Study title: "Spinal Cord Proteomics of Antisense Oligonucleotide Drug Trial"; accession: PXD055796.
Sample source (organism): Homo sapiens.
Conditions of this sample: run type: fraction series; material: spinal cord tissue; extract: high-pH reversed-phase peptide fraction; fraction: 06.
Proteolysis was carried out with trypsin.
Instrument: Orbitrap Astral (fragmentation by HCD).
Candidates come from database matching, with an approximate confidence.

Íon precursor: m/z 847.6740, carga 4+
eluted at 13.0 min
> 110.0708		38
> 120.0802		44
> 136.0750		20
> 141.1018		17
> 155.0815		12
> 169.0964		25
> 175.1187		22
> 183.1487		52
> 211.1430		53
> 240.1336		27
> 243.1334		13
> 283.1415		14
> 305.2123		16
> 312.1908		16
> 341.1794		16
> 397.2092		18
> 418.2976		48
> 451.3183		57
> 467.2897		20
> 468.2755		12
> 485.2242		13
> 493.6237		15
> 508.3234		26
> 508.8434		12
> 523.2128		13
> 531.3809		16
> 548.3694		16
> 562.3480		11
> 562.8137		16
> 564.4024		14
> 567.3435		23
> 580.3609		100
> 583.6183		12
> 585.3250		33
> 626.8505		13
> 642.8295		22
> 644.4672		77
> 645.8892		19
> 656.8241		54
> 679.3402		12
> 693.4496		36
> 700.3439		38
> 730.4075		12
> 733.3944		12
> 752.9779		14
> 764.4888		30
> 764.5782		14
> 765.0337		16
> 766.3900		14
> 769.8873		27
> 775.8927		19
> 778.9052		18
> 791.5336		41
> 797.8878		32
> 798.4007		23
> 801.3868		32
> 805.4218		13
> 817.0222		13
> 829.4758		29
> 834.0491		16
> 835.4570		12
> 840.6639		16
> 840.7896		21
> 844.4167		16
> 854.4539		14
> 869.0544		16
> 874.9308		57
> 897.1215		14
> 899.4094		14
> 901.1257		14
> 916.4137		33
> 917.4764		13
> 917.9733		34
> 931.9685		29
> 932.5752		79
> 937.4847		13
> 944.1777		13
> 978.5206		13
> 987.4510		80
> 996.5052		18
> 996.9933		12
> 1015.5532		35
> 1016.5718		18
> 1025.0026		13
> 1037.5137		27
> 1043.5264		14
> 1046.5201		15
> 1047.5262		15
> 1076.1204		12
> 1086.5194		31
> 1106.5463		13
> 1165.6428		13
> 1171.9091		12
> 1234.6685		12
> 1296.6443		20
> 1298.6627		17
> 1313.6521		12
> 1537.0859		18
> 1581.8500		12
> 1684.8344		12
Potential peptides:
1. [+304.2071]-YVYVWHC[+57.0215]PQGPGLETPLVADTSGAYFR (near certain)
Elemental formula: C151[13C]7H228N36[15N]2O43S; Monoisotopic mass: 3386.6719 Da; Intensity explained: 31%; Bond coverage: 15 of 26; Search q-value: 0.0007; Source protein: FAD-dependent oxidoreductase domain-containing protein 1 (FOXRED1, Q96CU9); Neutral mass: 3386.667 Da; Residues the ladder does not order: H6-C7, P8-G10, P11-G12, L13-T15, P16-L17, S22-F26
Matched peaks:
- 987.4510: y9
- 874.9308: b12++
- 656.8241: b7++
- 120.0802: imm F
- 110.0708: imm H
- 700.3439: y6
- 1015.5532: b5
- 916.4137: y8
- 801.3868: y7
- 797.8878: b10++
- 1086.5194: y10
- 829.4758: b4
- 1037.5137: b15-H2O++
- 567.3435: b2
- 175.1187: y1
- 136.0750: imm Y
- 1296.6443: y12
- 397.2092: int. PGLE
- 312.1908: int. TPL
- 305.2123: whole tag
- 1046.5201: b15++
- 283.1415: int. PQG
- 485.2242: y9-H2O++
- 730.4075: b3
- 468.2755: b1